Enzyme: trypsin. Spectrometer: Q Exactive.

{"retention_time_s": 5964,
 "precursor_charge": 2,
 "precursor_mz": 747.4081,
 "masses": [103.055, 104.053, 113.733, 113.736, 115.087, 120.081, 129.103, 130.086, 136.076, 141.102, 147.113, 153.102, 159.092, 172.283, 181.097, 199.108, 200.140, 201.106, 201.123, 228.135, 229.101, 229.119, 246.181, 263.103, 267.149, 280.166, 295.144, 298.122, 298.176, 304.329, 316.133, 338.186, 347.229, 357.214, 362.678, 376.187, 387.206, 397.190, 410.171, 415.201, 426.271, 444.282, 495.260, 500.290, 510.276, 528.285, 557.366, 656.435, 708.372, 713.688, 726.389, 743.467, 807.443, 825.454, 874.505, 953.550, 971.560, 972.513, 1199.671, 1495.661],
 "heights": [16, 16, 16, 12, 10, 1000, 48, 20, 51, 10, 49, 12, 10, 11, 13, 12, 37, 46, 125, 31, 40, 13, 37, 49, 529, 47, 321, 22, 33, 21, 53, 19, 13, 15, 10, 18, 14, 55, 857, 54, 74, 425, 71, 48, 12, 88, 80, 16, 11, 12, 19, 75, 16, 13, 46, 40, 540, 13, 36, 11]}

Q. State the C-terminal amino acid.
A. Lysine (K)

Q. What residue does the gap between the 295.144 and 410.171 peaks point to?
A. The gap amounts to 115.027; the matching residue is aspartate (D) at residue mass 115.027.

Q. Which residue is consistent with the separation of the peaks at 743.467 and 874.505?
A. The interval measures 131.038 and matches methionine (M), residue mass 131.040.

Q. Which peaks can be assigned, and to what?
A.
147.113	y1 +K
246.181	y2 +V
347.229	y3 +T
444.282	y4 +P
557.366	y5 +L
656.435	y6 +V
743.467	y7 +S
874.505	y8 +M
971.560	y9 +P
1199.671	y11 +DI
295.144	b2 +FF
410.171	b3 +D
129.103	y1-H2O
130.086	y1-NH3
426.271	y4-H2O
953.550	y9-H2O
267.149	a2
181.097	int. PT-H2O
199.108	int. PT
201.106	int. PM-CO
201.123	int. TV
229.101	int. PM
229.119	int. DI
263.103	int. FD
280.166	int. PTV-H2O
298.122	int. PMS-H2O
298.176	int. PTV
316.133	int. PMS
376.187	int. FDI
415.201	int. PMSV
528.285	int. PMSVL
104.053	imm. M
120.081	imm. F

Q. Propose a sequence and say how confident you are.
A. FFDIPMSVLPTVK
Estimated confidence: firm, 99%
Other contenders: -

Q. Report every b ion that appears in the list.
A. b2 and b3.

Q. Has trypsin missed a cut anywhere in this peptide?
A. Missed cleavages: none.